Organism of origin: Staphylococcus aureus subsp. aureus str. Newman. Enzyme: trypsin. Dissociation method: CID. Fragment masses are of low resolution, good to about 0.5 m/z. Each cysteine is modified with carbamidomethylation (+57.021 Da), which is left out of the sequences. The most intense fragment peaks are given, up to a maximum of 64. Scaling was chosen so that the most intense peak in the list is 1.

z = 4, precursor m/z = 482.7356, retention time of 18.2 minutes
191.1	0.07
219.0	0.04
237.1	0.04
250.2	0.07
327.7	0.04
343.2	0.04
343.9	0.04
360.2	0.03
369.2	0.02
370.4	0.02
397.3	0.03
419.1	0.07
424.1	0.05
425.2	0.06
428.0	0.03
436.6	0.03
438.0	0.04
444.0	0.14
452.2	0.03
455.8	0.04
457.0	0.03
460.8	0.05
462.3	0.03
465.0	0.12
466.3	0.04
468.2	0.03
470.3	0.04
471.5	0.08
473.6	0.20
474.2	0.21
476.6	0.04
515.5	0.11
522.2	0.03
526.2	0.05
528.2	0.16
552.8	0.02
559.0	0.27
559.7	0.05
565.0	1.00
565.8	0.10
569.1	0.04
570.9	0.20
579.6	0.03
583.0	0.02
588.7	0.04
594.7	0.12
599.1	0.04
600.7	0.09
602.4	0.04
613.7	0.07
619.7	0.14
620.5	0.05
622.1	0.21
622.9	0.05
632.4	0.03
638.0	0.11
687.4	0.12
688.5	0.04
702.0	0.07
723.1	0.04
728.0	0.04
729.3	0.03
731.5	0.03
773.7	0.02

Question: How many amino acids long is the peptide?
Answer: Residue count: 16.

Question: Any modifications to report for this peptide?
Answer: Nope.

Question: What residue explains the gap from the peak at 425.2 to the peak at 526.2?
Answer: The peaks are 101.0 apart, matching threonine (T) with residue mass 101.0.

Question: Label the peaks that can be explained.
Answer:
y3 425.2
y4 526.2
y8++ 515.5
y11+++ 444.0
y13+++ 528.2
y15+++ 619.7
b2 219.0
b5 599.1
b11++ 638.0
b15+++ 594.7
a2 191.1
y14-H2O+++ or y14-NH3+++ 565.0

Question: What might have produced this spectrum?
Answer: AFQHDATKPYDKTYDK (high, 99%)

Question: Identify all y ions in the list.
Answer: y3, y4, y8, y11, y13 and y15.

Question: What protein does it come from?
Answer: 16S rRNA (cytosine(967)-C(5))-methyltransferase (NWMN_1127, A0A0H3KCD6), residues 303 to 318.

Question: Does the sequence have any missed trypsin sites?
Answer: After K12; 1 in total.